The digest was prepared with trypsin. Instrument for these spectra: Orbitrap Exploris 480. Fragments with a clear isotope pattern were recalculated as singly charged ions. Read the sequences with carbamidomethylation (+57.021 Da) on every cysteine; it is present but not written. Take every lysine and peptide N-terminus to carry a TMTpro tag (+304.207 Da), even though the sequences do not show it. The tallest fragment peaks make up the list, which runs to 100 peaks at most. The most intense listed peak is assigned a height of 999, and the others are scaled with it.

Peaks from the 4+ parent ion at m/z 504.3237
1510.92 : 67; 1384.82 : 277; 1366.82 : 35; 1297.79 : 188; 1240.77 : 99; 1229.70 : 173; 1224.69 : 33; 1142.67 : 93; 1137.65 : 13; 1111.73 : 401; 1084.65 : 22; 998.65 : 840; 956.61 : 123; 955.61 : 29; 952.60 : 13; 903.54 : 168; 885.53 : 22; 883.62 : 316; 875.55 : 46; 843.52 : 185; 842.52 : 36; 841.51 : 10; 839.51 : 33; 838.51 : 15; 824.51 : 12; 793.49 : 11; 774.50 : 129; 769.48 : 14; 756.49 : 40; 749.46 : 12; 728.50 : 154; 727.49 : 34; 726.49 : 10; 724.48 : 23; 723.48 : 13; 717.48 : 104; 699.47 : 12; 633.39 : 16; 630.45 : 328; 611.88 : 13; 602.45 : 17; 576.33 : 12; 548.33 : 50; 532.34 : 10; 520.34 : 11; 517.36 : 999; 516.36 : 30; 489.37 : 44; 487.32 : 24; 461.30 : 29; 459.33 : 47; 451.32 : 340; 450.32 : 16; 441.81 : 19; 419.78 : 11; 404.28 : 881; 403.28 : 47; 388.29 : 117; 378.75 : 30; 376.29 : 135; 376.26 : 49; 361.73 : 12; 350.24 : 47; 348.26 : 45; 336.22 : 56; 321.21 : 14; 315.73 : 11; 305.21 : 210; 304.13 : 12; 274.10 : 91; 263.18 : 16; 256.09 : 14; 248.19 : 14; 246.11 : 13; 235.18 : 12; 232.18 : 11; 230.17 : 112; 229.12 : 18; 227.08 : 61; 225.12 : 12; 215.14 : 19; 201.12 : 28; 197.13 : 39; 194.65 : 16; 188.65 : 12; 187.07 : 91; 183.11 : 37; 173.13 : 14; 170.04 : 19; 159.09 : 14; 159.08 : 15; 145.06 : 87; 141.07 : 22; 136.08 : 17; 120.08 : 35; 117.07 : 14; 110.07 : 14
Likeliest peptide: VILSGEIDKK, probability 0.99
PTMs: only the fixed ones; Theoretical neutral mass: 2013.2656 Da; Matched intensity: 73%; Bonds covered: 9 of 9; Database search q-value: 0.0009; Measured neutral mass: 2013.266 Da
Explained peaks:
  451.32 y_1
  883.62 y_2
  998.65 y_3
  1111.73 y_4
  1240.77 y_5
  1297.79 y_6
  1384.82 y_7
  749.46 y_8^2
  404.28 b_1
  517.36 b_2
  630.45 b_3
  717.48 b_4
  774.50 b_5
  903.54 b_6
  611.88 y_5-H2O^2
  1366.82 y_7-H2O
  699.47 b_4-H2O
  756.49 b_5-H2O
  885.53 b_6-H2O
  376.29 a_1
  489.37 a_2
  602.45 a_3
  875.55 a_6
  117.07 SG-CO internal
  145.06 SG internal
  159.08 GE-CO internal
  173.13 LS-CO internal
  183.11 LS-H2O internal
  187.07 GE internal
  201.12 LS internal
  229.12 ID internal
  256.09 SGE-H2O internal
  274.10 SGE internal
  520.34 DK-CO internal
  548.33 DK internal
  305.21 intact tag